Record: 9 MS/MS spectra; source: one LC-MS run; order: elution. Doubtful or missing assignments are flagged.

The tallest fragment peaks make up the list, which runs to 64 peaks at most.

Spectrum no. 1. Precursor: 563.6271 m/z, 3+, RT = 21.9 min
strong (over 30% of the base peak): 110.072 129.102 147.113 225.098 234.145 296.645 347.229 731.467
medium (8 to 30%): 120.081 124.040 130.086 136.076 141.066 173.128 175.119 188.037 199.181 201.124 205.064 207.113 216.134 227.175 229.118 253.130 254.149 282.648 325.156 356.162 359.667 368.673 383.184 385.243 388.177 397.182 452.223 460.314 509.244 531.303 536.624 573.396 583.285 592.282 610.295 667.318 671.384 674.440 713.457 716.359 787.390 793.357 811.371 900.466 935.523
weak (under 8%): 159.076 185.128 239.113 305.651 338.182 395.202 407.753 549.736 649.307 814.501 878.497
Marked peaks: 234.15: y2, 110.07: immonium H, 731.47: y7, 347.23: y3, 129.10: y1-18, 225.10: b2, 147.11: y1, 296.65: b7-18^2, 509.24: b6, 201.12: internal-SL, 811.37: b10, 397.18: b10-18^2, 460.31: y4, 667.32: b8, 592.28: b7-18, 325.16: b8-18^2, 573.40: y5, 130.09: y1-17, 610.30: b7, 368.67: b9-18^2, 216.13: y2-18, 173.13: internal-SL-28, 935.52: y9, 385.24: internal-GTLL, 205.06: internal-GM(+15.99), 199.18: internal-LL-28, 793.36: b10-18, 141.07: internal-GT-18, 713.46: y7-18, 227.18: internal-LL, 452.22: b5, 674.44: y6, 305.65: b7^2, 878.50: y8, 159.08: internal-GT, 549.74: b13-18^2, 814.50: y8-64, 395.20: b4, 338.18: b3, 649.31: b8-18
Possible identities:
1. HSLGGGTGSGM(+15.99)GTLLISK | near certain, 99%
Monoisotopic mass: 1687.8563 Da
Cleavage: one end was not made by the enzyme
Residues whose order the peaks leave open: H1-S2

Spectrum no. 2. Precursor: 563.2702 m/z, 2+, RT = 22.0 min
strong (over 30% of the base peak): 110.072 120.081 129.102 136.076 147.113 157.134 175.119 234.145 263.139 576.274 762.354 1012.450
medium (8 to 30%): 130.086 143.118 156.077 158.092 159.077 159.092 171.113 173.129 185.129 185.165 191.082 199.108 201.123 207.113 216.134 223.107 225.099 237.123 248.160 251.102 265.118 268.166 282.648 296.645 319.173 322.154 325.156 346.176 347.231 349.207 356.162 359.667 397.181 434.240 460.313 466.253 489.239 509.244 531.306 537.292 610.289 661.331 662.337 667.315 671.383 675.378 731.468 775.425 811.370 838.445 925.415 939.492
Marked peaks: 136.08: immonium Y, 576.27: y5, 175.12: y1, 762.35: y6, 1012.45: y8, 173.13: a2, 925.42: y7, 201.12: b2, 159.09: immonium W, 346.18: b3-18, 489.24: y4, 158.09: y1-17
Possible identities:
1. ISYWSQADR | near certain, 99%
Monoisotopic mass: 1124.5251 Da
Cleavage: one end was not made by the enzyme
Residues whose order the peaks leave open: Q6-D8

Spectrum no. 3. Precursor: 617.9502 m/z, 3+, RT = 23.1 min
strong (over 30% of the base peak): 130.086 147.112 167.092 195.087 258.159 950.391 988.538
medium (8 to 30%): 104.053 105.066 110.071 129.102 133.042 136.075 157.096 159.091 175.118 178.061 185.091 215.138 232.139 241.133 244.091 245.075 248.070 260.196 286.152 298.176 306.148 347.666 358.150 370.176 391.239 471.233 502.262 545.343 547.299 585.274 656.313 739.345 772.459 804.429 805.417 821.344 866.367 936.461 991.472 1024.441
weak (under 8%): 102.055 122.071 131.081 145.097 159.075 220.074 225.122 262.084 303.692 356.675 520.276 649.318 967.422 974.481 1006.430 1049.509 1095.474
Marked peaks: 195.09: b2, 147.11: y1, 167.09: a2, 950.39: y7-17, 130.09: y1-17, 358.15: b3, 129.10: y1-18, 260.20: y2, 656.31: b6, 104.05: immonium M, 471.23: b4, 110.07: immonium H, 136.08: immonium Y, 585.27: b5, 391.24: y3, 866.37: y6, 133.04: immonium C(cam), 739.35: b7-18, 1024.44: y8, 370.18: b7-18^2, 262.08: internal-TC(+57.02), 967.42: y7, 1006.43: y8-18, 131.08: internal-GT-28, 520.28: y4, 102.06: immonium E, 159.08: internal-GT, 1095.47: y9
Possible identities:
1. GHYLNATAGTC(+57.02)E(+57.02)EMIK | long shot, 35%
2. GHYLNATAGTC(+57.02)E(+57.02)EMLK | long shot, 35%
I/L variants: identical fragment masses.

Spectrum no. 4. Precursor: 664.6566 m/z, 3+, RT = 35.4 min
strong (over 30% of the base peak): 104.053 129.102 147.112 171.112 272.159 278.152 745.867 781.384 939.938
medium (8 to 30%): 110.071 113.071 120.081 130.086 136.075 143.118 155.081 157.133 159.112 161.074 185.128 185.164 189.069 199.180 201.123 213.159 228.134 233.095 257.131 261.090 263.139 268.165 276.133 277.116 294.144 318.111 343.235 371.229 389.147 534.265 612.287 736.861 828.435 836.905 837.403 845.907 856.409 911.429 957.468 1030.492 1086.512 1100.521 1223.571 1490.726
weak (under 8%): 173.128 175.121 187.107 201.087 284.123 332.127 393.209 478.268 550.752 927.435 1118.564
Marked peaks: 745.87: y13^2, 104.05: immonium M, 129.10: y1-18, 171.11: b2, 278.15: y2, 939.94: y17^2, 781.38: y14^2, 147.11: y1, 318.11: internal-GME, 189.07: internal-GM, 261.09: internal-ME, 612.29: y10^2, 143.12: a2, 1223.57: y10, 110.07: immonium H, 161.07: internal-GM-28, 136.08: immonium Y, 845.91: y15^2, 1086.51: y9, 957.47: y8, 389.15: internal-GMEA, 130.09: y1-17, 837.40: y15-18^2+i, 233.10: internal-ME-28, 1490.73: y13, 155.08: internal-PG, 201.12: internal-SI, 836.91: y15-18^2, 911.43: y16^2, 736.86: y13-18^2, 534.27: internal-PGIHE, 268.17: internal-PGI, 201.09: internal-EA, 173.13: internal-SI-28, 332.13: internal-MEA, 478.27: y4
Possible identities:
1. IGMEAPGIHETTYNSIMK | near certain, 99%
Monoisotopic mass: 1990.9492 Da
Taxon: Arabidopsis thaliana
Cleavage: one end was not made by the enzyme
Residues whose order the peaks leave open: P6-I8, T11-N14, S15-I16

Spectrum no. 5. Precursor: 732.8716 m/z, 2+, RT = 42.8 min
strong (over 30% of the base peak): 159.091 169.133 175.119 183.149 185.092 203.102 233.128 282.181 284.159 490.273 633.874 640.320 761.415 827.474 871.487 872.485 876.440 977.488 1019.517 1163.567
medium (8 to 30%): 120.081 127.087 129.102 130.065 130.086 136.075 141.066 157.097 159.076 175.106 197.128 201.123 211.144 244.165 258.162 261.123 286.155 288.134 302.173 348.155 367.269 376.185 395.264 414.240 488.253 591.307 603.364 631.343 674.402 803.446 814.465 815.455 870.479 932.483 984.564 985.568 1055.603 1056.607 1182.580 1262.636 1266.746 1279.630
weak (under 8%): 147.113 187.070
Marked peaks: 977.49: y9, 284.16: b3-18, 185.09: b2-18, 1163.57: y10, 159.09: immonium W, 761.42: y7, 876.44: y8, 175.12: y1, 203.10: b2, 591.31: y5, 1262.64: y11, 175.11: a2, 302.17: b3, 488.25: b4
Possible identities:
1. TTVWTDGLTSLDR | near certain, 99%
Monoisotopic mass: 1463.7256 Da
Cleavage: one end was not made by the enzyme
Residues whose order the peaks leave open: G7-L8, T9-D12

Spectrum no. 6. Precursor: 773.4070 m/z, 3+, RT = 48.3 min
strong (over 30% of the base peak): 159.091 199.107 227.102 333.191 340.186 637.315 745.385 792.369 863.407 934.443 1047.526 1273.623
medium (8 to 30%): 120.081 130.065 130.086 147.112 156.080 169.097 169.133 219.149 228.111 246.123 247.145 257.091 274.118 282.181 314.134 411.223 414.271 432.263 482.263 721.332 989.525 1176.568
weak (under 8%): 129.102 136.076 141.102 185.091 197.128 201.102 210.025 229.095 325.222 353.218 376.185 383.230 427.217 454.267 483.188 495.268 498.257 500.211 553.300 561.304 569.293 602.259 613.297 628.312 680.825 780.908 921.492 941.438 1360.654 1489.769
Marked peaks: 745.39: y13^2, 219.15: a2, 147.11: y1, 120.08: immonium F, 247.15: b2, 130.09: y1-17, 129.10: y1-18, 1489.77: y13, 376.19: b3, 780.91: y14^2, 921.49: y17^2
Possible identities:
1. FVETPALAPPEVHIDIADQQK | likely, 75%

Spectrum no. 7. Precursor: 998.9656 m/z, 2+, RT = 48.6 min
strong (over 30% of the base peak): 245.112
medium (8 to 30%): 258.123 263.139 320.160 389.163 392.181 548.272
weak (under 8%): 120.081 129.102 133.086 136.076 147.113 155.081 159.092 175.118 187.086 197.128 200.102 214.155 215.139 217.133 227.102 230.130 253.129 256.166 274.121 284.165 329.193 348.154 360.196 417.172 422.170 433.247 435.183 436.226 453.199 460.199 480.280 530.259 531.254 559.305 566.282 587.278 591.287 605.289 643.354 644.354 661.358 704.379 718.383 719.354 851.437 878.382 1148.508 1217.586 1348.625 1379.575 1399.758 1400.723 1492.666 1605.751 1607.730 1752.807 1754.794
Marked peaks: 245.11: y2, 258.12: b2, 392.18: y3, 548.27: y9^2, 389.16: b3, 159.09: immonium W, 120.08: immonium F, 1605.75: b14, 1492.67: b13, 460.20: b4, 230.13: a2, 1752.81: b15, 591.29: internal-PHENL, 274.12: internal-MAA, 200.10: internal-AQ, 227.10: y2-18, 1379.58: b12
Possible identities:
1. AWMAAQDQPHENLIFPE | near certain, 99%
Monoisotopic mass: 1995.9149 Da
Taxon: Arabidopsis thaliana
Cleavage: one end was not made by the enzyme
Residues whose order the peaks leave open: A1-W2, A5-Q8, P9-N12, P16-E17

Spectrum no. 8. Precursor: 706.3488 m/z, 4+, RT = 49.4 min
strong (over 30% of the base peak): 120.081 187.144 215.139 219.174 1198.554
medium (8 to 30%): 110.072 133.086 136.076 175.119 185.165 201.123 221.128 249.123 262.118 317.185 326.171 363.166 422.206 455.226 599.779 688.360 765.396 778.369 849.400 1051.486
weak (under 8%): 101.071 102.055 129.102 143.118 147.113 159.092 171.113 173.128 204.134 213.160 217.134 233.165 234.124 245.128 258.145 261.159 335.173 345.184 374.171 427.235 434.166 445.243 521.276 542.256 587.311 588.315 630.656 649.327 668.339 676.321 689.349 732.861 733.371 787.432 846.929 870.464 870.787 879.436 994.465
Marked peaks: 120.08: immonium F, 136.08: immonium Y, 849.40: y14^2, 110.07: immonium H, 688.36: y6, 201.12: b2, 101.07: immonium Q, 129.10: y1-18, 147.11: y1, 258.15: b3, 787.43: y7, 173.13: a2, 587.31: y5, 102.06: immonium E
Possible identities:
1. ISGLVAAQEAANPFEYC(+57.02)DVVTTTTHK | very likely, 90%
Monoisotopic mass: 2821.3593 Da
Cleavage: one end was not made by the enzyme
Residues whose order the peaks leave open: I1-S2, L4-N12, P13-V19, T22-H25

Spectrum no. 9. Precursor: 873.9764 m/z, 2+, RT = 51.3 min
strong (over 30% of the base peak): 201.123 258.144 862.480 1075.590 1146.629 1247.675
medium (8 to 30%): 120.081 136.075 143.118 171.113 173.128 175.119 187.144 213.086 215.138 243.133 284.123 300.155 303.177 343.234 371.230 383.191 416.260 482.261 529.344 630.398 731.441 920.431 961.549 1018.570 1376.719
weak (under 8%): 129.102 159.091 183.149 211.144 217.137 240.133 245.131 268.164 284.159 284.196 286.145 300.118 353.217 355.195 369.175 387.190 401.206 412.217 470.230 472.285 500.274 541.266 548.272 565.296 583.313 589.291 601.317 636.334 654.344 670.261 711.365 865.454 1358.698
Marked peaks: 1075.59: y10, 258.14: b3, 1247.68: y12, 1146.63: y11, 862.48: y7, 201.12: b2, 173.13: a2, 171.11: internal-LG, 1018.57: y9, 1376.72: y13, 343.23: a4, 303.18: y2, 143.12: internal-LG-28, 175.12: y1, 731.44: y6, 416.26: y3, 300.16: internal-GLE, 961.55: y8, 371.23: b4, 630.40: y5, 482.26: b5-18, 187.14: internal-TL-28, 243.13: internal-LE, 529.34: y4, 215.14: internal-TL, 654.34: b7-18, 500.27: b5, 583.31: b6-18, 353.22: b4-18, 240.13: b3-18, 865.45: precursor-17^2, 1358.70: y13-18, 601.32: b6, 711.37: b8-18, 284.20: internal-LGL
Possible identities:
1. SLGLETAGGVMTTLIQR | near certain, 99%
Monoisotopic mass: 1745.9346 Da
Taxon: Arabidopsis thaliana
Cleavage: one end was not made by the enzyme
Residues whose order the peaks leave open: S1-L2

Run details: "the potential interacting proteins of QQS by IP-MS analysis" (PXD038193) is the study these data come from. Biological source: Arabidopsis thaliana. Anthers at flower stages 12-15 were collected; proteins were immunoprecipitated via the FLAG or GFP tag and analysed by LC-MS/MS on an LTQ instrument. Sample details: material: anthers; time: flower stage 12-15; genotype: QQS overexpression (35S:QQS-Flag); extract: anti-FLAG immunoprecipitation. Proteins were digested with trypsin. MS instrument: LTQ | fragmentation: HCD.